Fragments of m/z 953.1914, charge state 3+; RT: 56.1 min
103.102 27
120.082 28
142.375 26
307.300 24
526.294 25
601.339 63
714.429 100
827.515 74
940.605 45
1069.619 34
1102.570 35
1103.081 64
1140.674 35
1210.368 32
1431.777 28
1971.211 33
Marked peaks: 120.082 immonium F, 601.339 y5+, 714.429 y6+, 827.515 y7+, 940.605 y8+, 1069.619 y9+, 1140.674 y10+
Sequence: LFKETYEGTITALSYAEILLNQAIR
How sure: 90%
PTMs: none
Elemental formula: C131H209N31O40
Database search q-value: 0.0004
From protein: Acetyl-CoA synthase (SAMN02745219_00984, A0A1M6DNG1)
Residues: 24-48

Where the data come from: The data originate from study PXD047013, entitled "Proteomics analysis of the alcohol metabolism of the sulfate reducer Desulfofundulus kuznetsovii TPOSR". Species: Desulfofundulus sp. TPOSR. Protease: trypsin. Recorded with HCD fragmentation (instrument: Orbitrap Exploris 480).